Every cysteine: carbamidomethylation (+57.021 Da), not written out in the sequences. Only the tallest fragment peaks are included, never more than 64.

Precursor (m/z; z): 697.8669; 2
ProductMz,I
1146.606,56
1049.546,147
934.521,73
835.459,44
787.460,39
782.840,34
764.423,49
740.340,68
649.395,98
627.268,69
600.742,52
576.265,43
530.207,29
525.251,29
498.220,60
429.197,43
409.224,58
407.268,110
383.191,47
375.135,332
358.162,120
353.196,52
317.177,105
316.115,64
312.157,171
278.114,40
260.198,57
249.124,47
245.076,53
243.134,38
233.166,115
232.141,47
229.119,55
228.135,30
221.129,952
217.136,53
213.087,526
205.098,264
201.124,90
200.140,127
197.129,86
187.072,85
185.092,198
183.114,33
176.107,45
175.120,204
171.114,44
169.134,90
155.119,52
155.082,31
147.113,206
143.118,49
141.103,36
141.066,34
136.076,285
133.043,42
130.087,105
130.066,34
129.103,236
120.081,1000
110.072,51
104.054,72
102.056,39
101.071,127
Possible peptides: {"TFPDVADELFLK": "99%"}
PTMs: none | Molecular formula: C66H99N13O20 | Source protein: Pyruvate:ferredoxin (Flavodoxin) oxidoreductase (nifJ, A0AAE6IUL6) | Location: 1173-1184 | Measured neutral mass: 1393.719 Da | Order not shown by the fragments: T1-F2, E8-L9
Peak assignments: 102.06 immonium E, 120.08 immonium F, 129.10 y1-H2O, 130.09 y1-NH3, 147.11 y1, 221.13 a2, 249.12 b2, 260.20 y2, 312.16 PDV internal, 316.12 ADE internal, 358.16 DEL internal, 383.19 PDVA internal, 407.27 y3, 409.22 y7-H2O^2+, 429.20 ADEL internal, 498.22 PDVAD internal, 627.27 PDVADE internal, 649.40 y5, 764.42 y6, 835.46 y7, 934.52 y8, 1049.55 y9, 1146.61 y10

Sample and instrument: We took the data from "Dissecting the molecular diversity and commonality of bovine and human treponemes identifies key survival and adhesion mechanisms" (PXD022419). Proteolysis was carried out with trypsin. The data come from Q Exactive.